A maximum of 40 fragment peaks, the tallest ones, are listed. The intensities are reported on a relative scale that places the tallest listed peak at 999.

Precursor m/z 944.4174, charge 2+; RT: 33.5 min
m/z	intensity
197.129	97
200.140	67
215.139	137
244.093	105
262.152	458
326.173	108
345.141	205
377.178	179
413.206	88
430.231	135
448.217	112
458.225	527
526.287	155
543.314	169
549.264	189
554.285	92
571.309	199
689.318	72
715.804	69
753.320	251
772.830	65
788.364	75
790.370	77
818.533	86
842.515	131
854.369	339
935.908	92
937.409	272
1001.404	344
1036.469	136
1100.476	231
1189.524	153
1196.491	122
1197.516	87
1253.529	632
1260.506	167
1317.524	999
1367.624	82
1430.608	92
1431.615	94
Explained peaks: 262.152: y2 +SR, 377.178: y3 +D, 448.217: y4 +A, 549.264: y5 +T, 753.320: y7 +GM[+15.9949], 854.369: y8 +T, 1001.404: y9 +M[+15.9949], 1100.476: y10 +V, 1260.506: y11 +C[+57.0215], 1317.524: y12 +G, 1430.608: y13 +I, 715.804: y13 2+, 772.830: y14 2+ +N, 215.139: b2 +IT, 458.225: b4 +EN, 571.309: b5 +I, 788.364: b7 +GC[+57.0215], 689.318: y7-CH4SO, 790.370: y8-CH4SO, 937.409: y9-CH4SO, 1036.469: y10-CH4SO, 1253.529: y12-CH4SO, 197.129: b2-H2O, 326.173: b3-H2O, 554.285: b5-NH3, 430.231: a4, 543.314: a5, 935.908: precursor-NH3 2+, 244.093: int. EN, 345.141: int. TEN, 1431.615: y13 isotope
Hits:
  ITENIGC[+57.0215]VM[+15.9949]TGM[+15.9949]TADSR - almost certain, 99%
Formula: C73H126N22O30S3 | Error: +1.6 ppm | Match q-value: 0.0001 | From protein: Proteasome subunit alpha type-6 (PSMA6, P60900) | Protein positions: 72-88

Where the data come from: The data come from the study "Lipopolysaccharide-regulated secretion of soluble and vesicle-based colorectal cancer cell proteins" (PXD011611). Derived from Homo sapiens. Sample details: health: colorectal cancer. The proteins were cleaved with trypsin. Spectra were recorded on Q Exactive using HCD fragmentation.